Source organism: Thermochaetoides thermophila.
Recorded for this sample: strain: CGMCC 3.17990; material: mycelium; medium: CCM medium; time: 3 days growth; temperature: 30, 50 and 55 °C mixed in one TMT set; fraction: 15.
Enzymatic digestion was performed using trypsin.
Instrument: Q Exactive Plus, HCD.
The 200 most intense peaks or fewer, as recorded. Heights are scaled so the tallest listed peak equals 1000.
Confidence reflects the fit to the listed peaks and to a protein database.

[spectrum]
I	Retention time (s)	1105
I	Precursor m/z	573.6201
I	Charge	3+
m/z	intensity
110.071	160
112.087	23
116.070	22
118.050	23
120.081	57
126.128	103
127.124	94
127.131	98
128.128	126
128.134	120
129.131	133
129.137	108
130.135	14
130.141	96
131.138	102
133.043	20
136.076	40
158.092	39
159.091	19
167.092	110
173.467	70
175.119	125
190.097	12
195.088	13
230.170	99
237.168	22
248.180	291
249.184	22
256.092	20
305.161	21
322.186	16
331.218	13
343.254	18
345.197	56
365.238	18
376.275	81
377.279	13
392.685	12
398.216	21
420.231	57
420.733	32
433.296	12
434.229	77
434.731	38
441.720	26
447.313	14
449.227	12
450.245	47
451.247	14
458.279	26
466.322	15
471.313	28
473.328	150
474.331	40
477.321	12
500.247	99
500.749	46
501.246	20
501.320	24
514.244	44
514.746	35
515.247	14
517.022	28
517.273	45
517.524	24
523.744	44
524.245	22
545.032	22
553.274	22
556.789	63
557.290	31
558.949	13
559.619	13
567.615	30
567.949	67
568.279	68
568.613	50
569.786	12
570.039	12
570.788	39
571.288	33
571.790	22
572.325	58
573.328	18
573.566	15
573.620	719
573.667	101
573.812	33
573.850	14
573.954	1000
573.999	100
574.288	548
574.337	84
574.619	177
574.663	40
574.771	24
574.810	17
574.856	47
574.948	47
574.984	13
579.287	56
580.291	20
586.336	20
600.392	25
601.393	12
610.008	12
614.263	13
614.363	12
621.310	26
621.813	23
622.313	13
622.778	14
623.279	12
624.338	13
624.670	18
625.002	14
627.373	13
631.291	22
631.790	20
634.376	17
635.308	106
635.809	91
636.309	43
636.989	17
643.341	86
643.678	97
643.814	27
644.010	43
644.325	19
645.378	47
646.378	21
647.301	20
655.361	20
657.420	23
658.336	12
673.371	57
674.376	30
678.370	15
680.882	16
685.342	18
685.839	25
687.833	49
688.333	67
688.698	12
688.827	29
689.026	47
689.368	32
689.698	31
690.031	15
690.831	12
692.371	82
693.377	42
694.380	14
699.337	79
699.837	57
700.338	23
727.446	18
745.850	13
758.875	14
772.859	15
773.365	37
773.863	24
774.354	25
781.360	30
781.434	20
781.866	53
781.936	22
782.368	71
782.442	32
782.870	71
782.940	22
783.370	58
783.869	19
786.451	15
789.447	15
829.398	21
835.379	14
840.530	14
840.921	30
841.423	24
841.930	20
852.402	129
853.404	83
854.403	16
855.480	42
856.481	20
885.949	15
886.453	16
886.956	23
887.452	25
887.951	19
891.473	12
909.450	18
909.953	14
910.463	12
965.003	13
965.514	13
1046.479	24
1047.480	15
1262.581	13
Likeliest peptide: (tmt)-DINTH(cam)C(cam)LEQFR (prob. 90%)
PTMs: a TMT 6/10/11-plex tag on the N-terminus, carbamidomethylation on H5 and carbamidomethylation on C6
Theoretical neutral mass: 1717.8409 Da
Error: -1.4 ppm
Intensity explained: 42%
Bonds covered: 9 of 10
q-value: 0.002
From protein: NADH-ubiquinone oxidoreductase (CTHT_0010950, G0S0R3)
Location: 86-96
Taxon: Chaetomium thermophilum
Assigned peaks:
m/z 175.119: y1
m/z 322.186: y2
m/z 450.245: y3
m/z 579.287: y4
m/z 692.371: y5
m/z 852.402: y6
m/z 1046.479: y7
m/z 523.744: y7²⁺
m/z 631.291: y9²⁺
m/z 687.833: y10²⁺
m/z 345.197: b1
m/z 458.279: b2
m/z 673.371: b4
m/z 434.229: b5²⁺
m/z 514.244: b6²⁺
m/z 570.788: b7²⁺
m/z 635.308: b8²⁺
m/z 699.337: b9²⁺
m/z 158.092: y1-NH3
m/z 305.161: y2-NH3
m/z 835.379: y6-NH3
m/z 622.778: y9-NH3²⁺
m/z 655.361: b4-H2O
m/z 645.378: a4
m/z 567.615: p-H2O³⁺
m/z 567.949: p-NH3³⁺
m/z 573.620: p³⁺
m/z 110.071: H immonium
m/z 112.087: R-NH3 immonium
m/z 120.081: F immonium
m/z 133.043: C(cam) immonium
m/z 230.170: tag ion
m/z 126.128: reporter
m/z 127.124: reporter
m/z 127.131: reporter
m/z 128.128: reporter
m/z 128.134: reporter
m/z 129.131: reporter
m/z 129.137: reporter
m/z 130.135: reporter
m/z 130.141: reporter
m/z 131.138: reporter
m/z 434.731: b5²⁺ isotope
m/z 451.247: y3 isotope
m/z 514.746: b6²⁺ isotope
m/z 515.247: b6²⁺ 2nd isotope
m/z 524.245: y7²⁺ isotope
m/z 568.279: p-NH3³⁺ isotope
m/z 568.613: p-NH3³⁺ 2nd isotope
m/z 571.288: b7²⁺ isotope
m/z 571.790: b7²⁺ 2nd isotope
m/z 580.291: y4 isotope
m/z 623.279: y9-NH3²⁺ isotope
m/z 631.790: y9²⁺ isotope
m/z 635.809: b8²⁺ isotope
m/z 636.309: b8²⁺ 2nd isotope
m/z 646.378: a4 isotope
m/z 674.376: b4 isotope
m/z 688.333: y10²⁺ isotope
m/z 693.377: y5 isotope
m/z 694.380: y5 2nd isotope
m/z 699.837: b9²⁺ isotope
m/z 700.338: b9²⁺ 2nd isotope
m/z 853.404: y6 isotope
m/z 854.403: y6 2nd isotope
m/z 1047.480: y7 isotope